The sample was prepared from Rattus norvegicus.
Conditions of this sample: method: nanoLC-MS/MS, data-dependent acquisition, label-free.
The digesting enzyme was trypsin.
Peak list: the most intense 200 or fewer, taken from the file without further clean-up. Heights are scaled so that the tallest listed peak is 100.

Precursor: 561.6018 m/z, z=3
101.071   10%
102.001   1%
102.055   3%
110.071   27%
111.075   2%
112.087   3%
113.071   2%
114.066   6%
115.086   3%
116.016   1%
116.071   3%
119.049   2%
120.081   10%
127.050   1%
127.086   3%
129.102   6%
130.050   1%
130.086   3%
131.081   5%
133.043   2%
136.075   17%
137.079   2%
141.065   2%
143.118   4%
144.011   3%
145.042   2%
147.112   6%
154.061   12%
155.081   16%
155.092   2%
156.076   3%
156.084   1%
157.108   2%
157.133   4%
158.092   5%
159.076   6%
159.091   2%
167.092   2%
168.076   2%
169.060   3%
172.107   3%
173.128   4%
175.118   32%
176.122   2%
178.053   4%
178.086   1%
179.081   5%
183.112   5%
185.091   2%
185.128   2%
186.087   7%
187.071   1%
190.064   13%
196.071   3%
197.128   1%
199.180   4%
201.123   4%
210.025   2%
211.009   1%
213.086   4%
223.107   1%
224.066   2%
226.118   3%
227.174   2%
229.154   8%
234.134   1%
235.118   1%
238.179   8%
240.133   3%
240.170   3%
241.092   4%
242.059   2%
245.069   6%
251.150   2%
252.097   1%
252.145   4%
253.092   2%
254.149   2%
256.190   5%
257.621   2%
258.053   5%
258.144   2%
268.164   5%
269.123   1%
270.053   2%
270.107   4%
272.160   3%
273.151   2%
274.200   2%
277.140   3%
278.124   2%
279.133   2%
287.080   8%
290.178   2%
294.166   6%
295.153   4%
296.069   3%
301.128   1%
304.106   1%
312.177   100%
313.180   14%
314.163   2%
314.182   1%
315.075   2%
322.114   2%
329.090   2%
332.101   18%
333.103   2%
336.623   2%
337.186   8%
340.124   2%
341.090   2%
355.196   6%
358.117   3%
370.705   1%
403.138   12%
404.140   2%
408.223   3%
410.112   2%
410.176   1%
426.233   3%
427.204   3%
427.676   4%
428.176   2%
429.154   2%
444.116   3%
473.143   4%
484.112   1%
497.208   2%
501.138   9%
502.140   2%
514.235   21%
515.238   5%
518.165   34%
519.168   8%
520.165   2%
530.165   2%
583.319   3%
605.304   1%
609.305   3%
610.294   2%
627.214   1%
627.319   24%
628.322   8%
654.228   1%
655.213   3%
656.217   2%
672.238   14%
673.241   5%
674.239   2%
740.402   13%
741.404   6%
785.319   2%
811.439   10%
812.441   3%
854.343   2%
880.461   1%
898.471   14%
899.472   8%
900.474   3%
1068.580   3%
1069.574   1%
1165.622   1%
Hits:
* (+57.02)-C(+57.02)NADPGLSALLSDHR 0.70
Matched peaks: 110.071 (imm(H)) | 111.075 (imm(H) isotope) | 112.087 (imm(R-NH3)) | 127.086 (internal-PG-CO) | 131.081 (internal-SA-CO) | 133.043 (imm(C(cam))) | 141.065 (internal-SA-H2O) | 155.081 (internal-PG) | 156.084 (internal-PG isotope) | 157.108 (y1-H2O) | 157.133 (internal-AL-CO) | 158.092 (y1-NH3) | 159.076 (internal-SA) | 173.128 (internal-LS-CO) | 175.118 (y1) | 176.122 (y1 isotope) | 183.112 (internal-LS-H2O) | 185.091 (internal-DP-CO) | 185.128 (internal-AL) | 186.087 (internal-NA) | 187.071 (internal-AD) | 190.064 (a1) | 199.180 (internal-LL-CO) | 201.123 (internal-LS) | 213.086 (internal-DP) | 227.174 (internal-LL) | 240.133 (internal-GLS-H2O) | 253.092 (internal-DH) | 254.149 (internal-LSA-H2O) | 257.621 (y4++) | 258.144 (internal-GLS) | 268.164 (internal-PGL) | 270.107 (internal-DPG) | 272.160 (internal-LSA) | 294.166 (y2-H2O) | 295.153 (y2-NH3) | 304.106 (a2) | 312.177 (y2) | 313.180 (y2 isotope) | 314.163 (y5++) | 314.182 (y2 2nd isotope) | 315.075 (b2-NH3) | 322.114 (internal-SDH-H2O) | 332.101 (b2) | 333.103 (b2 isotope) | 340.124 (internal-SDH) | 355.196 (internal-PGLS) | 370.705 (y6++) | 403.138 (b3) | 404.140 (b3 isotope) | 410.176 (y3-NH3) | 426.233 (internal-PGLSA) | 427.204 (y3) | 497.208 (y4-NH3) | 501.138 (b4-NH3) | 502.140 (b4-NH3 isotope) | 514.235 (y4) | 515.238 (y4 isotope) | 518.165 (b4) | 519.168 (b4 isotope) | 583.319 (y11++) | 609.305 (y5-H2O) | 610.294 (y5-NH3) | 627.319 (y5) | 628.322 (y5 isotope) | 654.228 (b6-H2O) | 655.213 (b6-NH3) | 656.217 (b6-NH3 isotope) | 672.238 (b6) | 673.241 (b6 isotope) | 674.239 (b6 2nd isotope) | 740.402 (y6) | 741.404 (y6 isotope) | 785.319 (b7) | 811.439 (y7) | 812.441 (y7 isotope) | 854.343 (b8-H2O) | 880.461 (y8-H2O) | 898.471 (y8) | 899.472 (y8 isotope) | 900.474 (y8 2nd isotope) | 1068.580 (y10) | 1069.574 (y10 isotope) | 1165.622 (y11)